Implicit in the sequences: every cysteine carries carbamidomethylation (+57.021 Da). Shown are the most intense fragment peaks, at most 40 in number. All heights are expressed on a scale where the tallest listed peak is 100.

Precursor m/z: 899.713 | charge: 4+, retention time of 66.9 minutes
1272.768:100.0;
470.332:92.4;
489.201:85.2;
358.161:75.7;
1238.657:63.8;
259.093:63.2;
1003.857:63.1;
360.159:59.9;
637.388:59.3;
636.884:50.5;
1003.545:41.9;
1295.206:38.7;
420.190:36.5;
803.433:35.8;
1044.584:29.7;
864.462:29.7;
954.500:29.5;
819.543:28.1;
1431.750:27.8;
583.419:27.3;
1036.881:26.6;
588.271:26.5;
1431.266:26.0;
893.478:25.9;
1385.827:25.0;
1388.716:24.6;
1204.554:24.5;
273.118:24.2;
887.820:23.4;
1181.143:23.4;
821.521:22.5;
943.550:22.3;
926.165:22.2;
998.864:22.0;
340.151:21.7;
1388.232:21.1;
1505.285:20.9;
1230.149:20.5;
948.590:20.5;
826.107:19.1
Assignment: MVEEVFSNAIDCLSDEDKKLPQVEHVLPLLK
Confidence: very strong, 99%
PTMs: only the fixed ones | Monoisotopic mass: 3594.8314 Da | Share of listed intensity explained: 76% | Bond coverage: 16 of 30 | Protein: Exosome RNA helicase MTR4 (MTREX, P42285) | Species: Homo sapiens | Residues the ladder does not order: M1-E3, S7-A9, C12-L13, S14-D15, E16-D17, P21-V23, H25-V26, P28-K31
What each peak is: y4 470.332 | y5 583.419 | y7 819.543 | y8 948.590 | y11 1272.768 | y11^2 636.884 | y12 1385.827 | y14^2 821.521 | y16^2 943.550 | y18^2 1044.584 | y20^2 1181.143 | y21^2 1238.657 | y21^3 826.107 | y22^2 1295.206 | y25^2 1431.266 | y25^3 954.500 | y26^3 1003.545 | b3 360.159 | b4 489.201 | b5 588.271 | y21-17^2 1230.149 | int EE 259.093 | int SNA 273.118 | int VEE-18 340.151 | int VEE 358.161 | int FSNA 420.190 | y11^2 iso1 637.388

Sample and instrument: The origin of the sample is Homo sapiens. Paclitaxel-arrested 293T cells lysed, anti-FLAG immunoprecipitation, SDS-PAGE, in-gel tryptic digestion; nano-LC C18 120 min gradient, Q Exactive HF-X DDA, ion trap CID MS/MS; Sequest HT/Proteome Discoverer and SAINT scoring. Digestion: trypsin. Fragmentation method: HCD.